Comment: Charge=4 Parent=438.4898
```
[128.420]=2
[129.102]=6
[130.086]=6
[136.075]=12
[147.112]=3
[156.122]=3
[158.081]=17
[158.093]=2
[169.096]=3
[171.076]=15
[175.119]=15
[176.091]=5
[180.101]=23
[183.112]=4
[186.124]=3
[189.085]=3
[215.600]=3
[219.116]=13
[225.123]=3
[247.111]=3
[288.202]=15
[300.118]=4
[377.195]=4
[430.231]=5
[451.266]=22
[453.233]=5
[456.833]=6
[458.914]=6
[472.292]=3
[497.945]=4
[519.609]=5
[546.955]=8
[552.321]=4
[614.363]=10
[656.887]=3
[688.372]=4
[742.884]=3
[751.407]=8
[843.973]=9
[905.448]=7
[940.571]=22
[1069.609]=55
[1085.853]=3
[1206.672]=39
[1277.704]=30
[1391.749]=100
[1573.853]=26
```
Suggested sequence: IM(ox)VNAHEAVRPTGIAR (prob. 0.90)
Mods: oxidation on M2; Formula: C74H127N25O22S; Mass error: -0.4 ppm; Matched intensity: 57%; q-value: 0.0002; Order not shown by the fragments: I1-V3, A8-R10, P11-A15
Ion assignments: 1391.75 y13, 1069.61 y10, 1206.67 y11, 1277.70 y12, 1573.85 y15-CH4SO, 940.57 y9, 175.12 y1, 219.12 internal M(ox)V-CO, 614.36 y6, 247.11 internal M(ox)V, 158.09 y1-NH3

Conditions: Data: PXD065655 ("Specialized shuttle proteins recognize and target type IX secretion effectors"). Species sampled: Flavobacterium johnsoniae. Recorded for this sample: strain: CJ1827 (streptomycin-resistant derivative of ATCC 17061); material: cell lysate; medium: Casitone Yeast Extract (CYE); extract: anti-GFP co-immunoprecipitation after DSSO cross-linking. Cleavage enzyme: trypsin. Instrument of acquisition: Q Exactive Plus. Fragment m/z values are singly charged equivalents where a charge could be assigned, and as recorded otherwise.